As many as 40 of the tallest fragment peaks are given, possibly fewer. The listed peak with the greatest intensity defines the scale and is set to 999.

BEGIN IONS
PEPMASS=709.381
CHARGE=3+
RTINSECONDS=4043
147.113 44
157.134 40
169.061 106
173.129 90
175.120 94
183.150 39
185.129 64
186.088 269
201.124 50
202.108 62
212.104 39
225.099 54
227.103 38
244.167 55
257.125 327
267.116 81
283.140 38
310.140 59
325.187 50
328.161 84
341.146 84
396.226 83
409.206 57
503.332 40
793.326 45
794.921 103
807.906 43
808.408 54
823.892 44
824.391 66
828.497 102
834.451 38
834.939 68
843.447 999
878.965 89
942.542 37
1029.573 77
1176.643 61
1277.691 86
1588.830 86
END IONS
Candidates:
  GQALAPPDVTFSNPVESLKR, 0.99
Molecular formula: C94H152N26O30
Monoisotopic mass: 2125.1168 Da
Bonds covered: 12 of 19
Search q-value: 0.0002
Protein: Geranylgeranyl diphosphate reductase, chloroplastic (GGR, D7FRX5)
Taxon: Ectocarpus siliculosus
Observed mass: 2125.121 Da
Ions assigned: {"int. AL-CO": 157.134, "b2-NH3+": 169.061, "int. VT-CO": 173.129, "y1+": 175.120, "int. AL": 185.129, "b2+": 186.088, "int. VT": 201.124, "int. NP": 212.104, "b3+": 257.125, "int. PPD": 310.140, "y4+": 503.332, "y14++": 794.921, "y7+": 828.497, "y15-H2O++": 834.451, "y15-NH3++": 834.939, "y15++": 843.447, "y16++": 878.965, "y8+": 942.542, "y9+": 1029.573, "y10+": 1176.643, "y11+": 1277.691, "y14+": 1588.830}

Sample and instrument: The sample was sourced from Ectocarpus siliculosus. Sample details: strain: Ec32; material: histones from isolated nuclei; extract: acid-extracted histones, SDS-PAGE gel band, protease digest. Protein digestion was performed with trypsin. Recorded with HCD fragmentation (instrument: Q Exactive HF-X).